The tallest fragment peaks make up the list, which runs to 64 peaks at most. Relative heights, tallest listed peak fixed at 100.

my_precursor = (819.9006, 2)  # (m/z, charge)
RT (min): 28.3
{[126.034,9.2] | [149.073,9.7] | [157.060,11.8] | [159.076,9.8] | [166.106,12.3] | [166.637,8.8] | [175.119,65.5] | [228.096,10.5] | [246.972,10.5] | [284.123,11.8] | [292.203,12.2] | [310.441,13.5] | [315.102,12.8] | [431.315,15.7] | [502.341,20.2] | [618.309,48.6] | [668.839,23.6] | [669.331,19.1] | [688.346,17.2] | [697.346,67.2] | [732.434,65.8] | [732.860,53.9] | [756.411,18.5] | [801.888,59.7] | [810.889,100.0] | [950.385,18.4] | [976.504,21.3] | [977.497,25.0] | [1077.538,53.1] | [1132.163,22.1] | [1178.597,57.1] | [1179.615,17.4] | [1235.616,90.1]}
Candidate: SSAGTGTTEDTEAKKR (0.99)
Modified residues: none
Chemical formula: C64H111N21O29
Calculated mass: 1637.7857 Da
Precursor mass error: +0.6 ppm
Matched intensity: 72%
Cleavages seen: 11 of 15
Protein match: SAP domain-containing ribonucleoprotein (SARNP, P82979)
Taxon: Homo sapiens
Observed mass: 1637.787 Da
Residues the ladder does not order: E9-D10, T11-E12
Ion assignments: 157.060 = b2-H2O, 159.076 = SA internal, 175.119 = y1, 228.096 = b3-H2O, 431.315 = y3, 502.341 = y4, 618.309 = y11²⁺, 668.839 = y12²⁺, 688.346 = y13-H2O²⁺, 697.346 = y13²⁺, 732.434 = y6, 732.860 = y14²⁺, 810.889 = prec-H2O²⁺, 976.504 = y8, 1077.538 = y9, 1178.597 = y10, 1235.616 = y11

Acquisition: Sampled organism(s): Homo sapiens. Dissociation method: HCD.